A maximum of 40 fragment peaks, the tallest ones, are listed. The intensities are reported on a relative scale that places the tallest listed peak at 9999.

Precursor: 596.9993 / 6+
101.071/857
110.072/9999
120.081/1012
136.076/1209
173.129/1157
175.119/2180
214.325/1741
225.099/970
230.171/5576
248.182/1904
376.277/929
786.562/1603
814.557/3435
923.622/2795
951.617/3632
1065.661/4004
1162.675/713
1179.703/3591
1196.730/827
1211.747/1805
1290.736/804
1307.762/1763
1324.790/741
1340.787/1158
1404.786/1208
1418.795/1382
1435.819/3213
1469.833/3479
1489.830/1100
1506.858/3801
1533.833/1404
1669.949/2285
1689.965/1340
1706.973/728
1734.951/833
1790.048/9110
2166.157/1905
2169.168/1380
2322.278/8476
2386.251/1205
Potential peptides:
  (tmt)-INK(tmt)HNNQQALSHSIEEGLK(tmt)IQAM(ox)NR, 90%
Molecular formula: C144[13C]12H261N44[15N]3O46S
Calculated mass: 3575.9563 Da
Explained intensity: 65%
Protein match: E3 ubiquitin-protein ligase RING2 (RNF2, Q99496)
Protein positions: 131-155
Protein's organism: Homo sapiens
Residues whose order the peaks leave open: I1-K3, L10-S11, H12-I14, E16-N24
Peak assignments:
101.071: imm Q
110.072: imm H
175.119: y1
225.099: int. SH
230.171: cleaved tag
786.562: a3
814.557: b3
923.622: a4
951.617: b4
1065.661: b5
1162.675: b6-NH3
1179.703: b6
1211.747: y9-CH4SO
1290.736: b7-NH3
1307.762: b7
1340.787: y10-CH4SO
1404.786: y10
1418.795: b8-NH3
1435.819: b8
1469.833: y11-CH4SO
1489.830: b9-NH3
1506.858: b9
1533.833: y11
1669.949: y13-CH4SO
1706.973: b11

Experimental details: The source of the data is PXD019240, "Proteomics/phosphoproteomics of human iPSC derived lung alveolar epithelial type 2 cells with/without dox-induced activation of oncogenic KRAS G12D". The sample under study is from Homo sapiens. Conditions of this sample: strain: iPSC line with NKX2-1 GFP and SFTPC tdTomato reporters; material: iPSC-derived alveolar epithelial type 2 cells; genotype: doxycycline-inducible KRAS G12D in AAVS1; extract: whole proteome; tmt mix: doxycycline vs vehicle. Digested with trypsin. The data come from Q Exactive HF-X. These are deconvoluted peaks, so an ion of higher charge, the precursor included, can appear at its 1+ m/z.